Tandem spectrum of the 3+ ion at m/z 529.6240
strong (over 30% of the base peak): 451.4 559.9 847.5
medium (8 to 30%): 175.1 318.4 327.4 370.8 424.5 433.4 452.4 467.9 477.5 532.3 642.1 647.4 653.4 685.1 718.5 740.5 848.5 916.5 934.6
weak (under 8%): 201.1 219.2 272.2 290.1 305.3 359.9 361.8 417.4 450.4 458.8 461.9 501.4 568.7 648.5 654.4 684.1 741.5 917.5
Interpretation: [iTRAQ8plex]-QVDAESW[Oxidation]K[iTRAQ8plex] 90%
PTMs: an iTRAQ 8-plex tag on the N-terminus, oxidation on W7 and an iTRAQ 8-plex tag on K8
Precursor error: -3.8 ppm
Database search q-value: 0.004
Protein match: Threonine--tRNA ligase 1, cytoplasmic (Tars1, Q5XHY5)
Location: 64-71
Observed mass: 1585.850 Da
Order not fixed by the main ion series: none
Ions assigned:
ion	m/z
y1 +K[iTRAQ8plex]	451.4
y2 +W[Oxidation]	653.4
y2^2	327.4
y3 +S	740.5
y3^2	370.8
b1 +[iTRAQ8plex]-Q	433.4
b2 +V	532.3
b3 +D	647.4
b4 +A	718.5
b4^2	359.9
b5 +E	847.5
b5^2	424.5
b6 +S	934.6
b6^2	467.9
y5-18^2	461.9
b6-18	916.5
b6-18^2	458.8
b7-18^2	559.9
y1 13C	452.4
b3 13C	648.5
y2 13C	654.4
y3 13C	741.5
b5 13C	848.5

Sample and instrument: The sample was taken from Rattus rattus. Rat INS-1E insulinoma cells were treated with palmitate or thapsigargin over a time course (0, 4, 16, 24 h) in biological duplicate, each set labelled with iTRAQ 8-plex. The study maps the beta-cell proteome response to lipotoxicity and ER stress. Recorded for this sample: material: INS-1E insulinoma cells; strain: INS-1E. Enzymatic digestion was performed using trypsin. Spectra were recorded on LTQ Orbitrap Velos using CID fragmentation. Low-resolution MS/MS; allow 0.5 m/z on fragment masses.